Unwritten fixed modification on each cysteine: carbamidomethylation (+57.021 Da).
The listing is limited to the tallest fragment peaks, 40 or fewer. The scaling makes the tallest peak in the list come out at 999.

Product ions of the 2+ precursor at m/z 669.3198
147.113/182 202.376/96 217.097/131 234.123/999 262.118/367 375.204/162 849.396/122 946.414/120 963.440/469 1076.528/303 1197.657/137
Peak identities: [(147.11, "y1 +K"), (849.40, "y7"), (963.44, "y8 +N"), (1076.53, "y9 +I"), (262.12, "b2 +NF"), (375.20, "b3 +I"), (946.41, "y8-17"), (234.12, "a2")]
Candidate: NFINETNKDDK
Conf.: probable
Other contenders: none close
Chemical formula: C56H88N16O22
Calculated monoisotopic mass: 1336.6259 Da
Error: -0.6 ppm
Cleavages seen: 4 of 10
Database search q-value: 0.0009
Order taken from the database: N1-F2, E5-D10

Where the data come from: Experimental condition: organism: Plasmodium falciparum. Protein cleavage by trypsin. Dissociation method: HCD.